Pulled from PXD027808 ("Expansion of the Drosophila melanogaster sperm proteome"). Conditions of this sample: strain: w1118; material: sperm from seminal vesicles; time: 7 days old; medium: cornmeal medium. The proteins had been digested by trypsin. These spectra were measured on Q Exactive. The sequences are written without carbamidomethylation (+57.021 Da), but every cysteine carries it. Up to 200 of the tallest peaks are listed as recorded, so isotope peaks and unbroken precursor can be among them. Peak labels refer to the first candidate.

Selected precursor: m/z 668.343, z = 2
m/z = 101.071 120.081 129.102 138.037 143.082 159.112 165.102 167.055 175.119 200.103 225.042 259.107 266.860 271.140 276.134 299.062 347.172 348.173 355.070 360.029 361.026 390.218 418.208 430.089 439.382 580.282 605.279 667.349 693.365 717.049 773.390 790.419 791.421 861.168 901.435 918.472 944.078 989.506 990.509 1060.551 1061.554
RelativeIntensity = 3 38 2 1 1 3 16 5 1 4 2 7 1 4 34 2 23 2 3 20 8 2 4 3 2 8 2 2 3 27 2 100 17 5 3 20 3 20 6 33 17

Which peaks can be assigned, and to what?
y7 790.419, imm F 120.081, b2 276.134, y10 1060.551, b3 347.172, y8 918.472, y9 989.506, y7 M+1 791.421, y10 M+1 1061.554, y5 580.282, b2-17 259.107, y9 M+1 990.509, QA internal 200.103, b4 418.208, QAA internal 271.140, y6 693.365, imm Q 101.071, y7-17 773.390, b3 M+1 348.173, AA internal 143.082, y1 175.119

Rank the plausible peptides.
FQAAQPIGYQGR - 0.99

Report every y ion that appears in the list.
y1, y5, y6, y7, y8, y9 and y10.

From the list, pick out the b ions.
b2, b3 and b4.

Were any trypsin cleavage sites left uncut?
No.

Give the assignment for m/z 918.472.
m/z 918.472 is due to y8, that is, the last 8 residues (QPIGYQGR), charge 1+.